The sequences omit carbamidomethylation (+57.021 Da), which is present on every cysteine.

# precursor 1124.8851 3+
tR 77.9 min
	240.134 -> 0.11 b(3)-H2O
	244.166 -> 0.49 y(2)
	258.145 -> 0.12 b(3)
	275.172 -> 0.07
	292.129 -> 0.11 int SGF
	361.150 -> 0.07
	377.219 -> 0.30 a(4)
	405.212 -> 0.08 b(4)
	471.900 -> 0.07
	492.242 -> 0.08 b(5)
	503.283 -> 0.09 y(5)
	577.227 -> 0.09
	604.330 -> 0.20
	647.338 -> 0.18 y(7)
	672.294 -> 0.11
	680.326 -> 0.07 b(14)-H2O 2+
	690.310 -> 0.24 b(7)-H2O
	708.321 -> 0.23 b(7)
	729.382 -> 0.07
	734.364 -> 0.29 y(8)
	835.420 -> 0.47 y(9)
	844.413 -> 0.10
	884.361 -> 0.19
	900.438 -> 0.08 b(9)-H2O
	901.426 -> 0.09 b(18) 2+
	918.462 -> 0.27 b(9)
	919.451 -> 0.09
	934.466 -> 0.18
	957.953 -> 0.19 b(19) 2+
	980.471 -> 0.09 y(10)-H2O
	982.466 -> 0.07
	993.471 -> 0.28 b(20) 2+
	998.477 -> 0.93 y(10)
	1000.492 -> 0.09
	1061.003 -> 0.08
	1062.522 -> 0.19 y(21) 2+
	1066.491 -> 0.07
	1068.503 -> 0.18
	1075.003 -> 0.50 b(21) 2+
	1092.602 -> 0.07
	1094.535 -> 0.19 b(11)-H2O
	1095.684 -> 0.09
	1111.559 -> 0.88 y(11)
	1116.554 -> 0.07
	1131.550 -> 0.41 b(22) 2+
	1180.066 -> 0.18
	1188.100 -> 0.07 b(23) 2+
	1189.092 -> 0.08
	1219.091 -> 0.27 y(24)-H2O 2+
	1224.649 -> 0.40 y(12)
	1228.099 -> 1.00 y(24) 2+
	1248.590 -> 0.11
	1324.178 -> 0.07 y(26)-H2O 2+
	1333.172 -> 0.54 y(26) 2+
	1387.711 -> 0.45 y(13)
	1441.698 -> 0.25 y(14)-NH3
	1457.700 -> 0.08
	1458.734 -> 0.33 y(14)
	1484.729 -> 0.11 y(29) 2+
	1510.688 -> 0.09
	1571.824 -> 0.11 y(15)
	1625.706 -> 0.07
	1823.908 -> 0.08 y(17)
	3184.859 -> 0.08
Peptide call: LSGFSSEPLPPHGAGDHDLAYILYTSGSTGTPK
Confidence: confident
Modified residues: none
Formula: C151H226N38O50
Matched intensity: 80%
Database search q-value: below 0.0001
Protein match: Amino acid adenyltransferase (MXAN_4305, Q1D4E3)
Observed mass: 3371.633 Da

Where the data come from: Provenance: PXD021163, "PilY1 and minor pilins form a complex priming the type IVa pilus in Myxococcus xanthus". The sample was obtained from Myxococcus xanthus DK 1622. Sample details: strain: DK1622 derivative. Proteolysis: trypsin. Instrument of acquisition: Q Exactive.